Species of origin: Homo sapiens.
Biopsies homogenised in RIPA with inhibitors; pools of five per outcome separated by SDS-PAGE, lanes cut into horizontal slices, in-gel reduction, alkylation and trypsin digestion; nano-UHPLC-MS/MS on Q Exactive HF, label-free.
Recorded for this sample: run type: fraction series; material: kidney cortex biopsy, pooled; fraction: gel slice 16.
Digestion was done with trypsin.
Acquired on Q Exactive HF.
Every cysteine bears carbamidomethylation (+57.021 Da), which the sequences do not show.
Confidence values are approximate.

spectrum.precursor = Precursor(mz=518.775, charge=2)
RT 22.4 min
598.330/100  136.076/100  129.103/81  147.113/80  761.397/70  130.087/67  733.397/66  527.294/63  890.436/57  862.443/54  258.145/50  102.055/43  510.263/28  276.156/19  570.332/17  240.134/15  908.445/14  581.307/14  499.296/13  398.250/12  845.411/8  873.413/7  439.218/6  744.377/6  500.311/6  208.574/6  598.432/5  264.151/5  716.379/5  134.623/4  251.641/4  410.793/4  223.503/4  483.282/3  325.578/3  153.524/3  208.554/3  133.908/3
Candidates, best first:
1. RIQEAYEK, almost certain
Monoisotopic mass: 1035.5349 Da; Explained intensity: 91%; From protein: Guanidino acid hydrolase, mitochondrial (AGMAT, Q9BSE5)
Explained peaks: E immonium at 102.055, y1-H2O at 129.103, y1-NH3 at 130.087, Y immonium at 136.076, y1 at 147.113, y2-H2O at 258.145, b4++ at 264.151, y2 at 276.156, b3 at 398.250, y3 at 439.218, a4 at 499.296, y4 at 510.263, b4 at 527.294, a5 at 570.332, b5-NH3 at 581.307, b5 at 598.330, a6 at 733.397, b6-NH3 at 744.377, b6 at 761.397, a7 at 862.443, b7-NH3 at 873.413, b7 at 890.436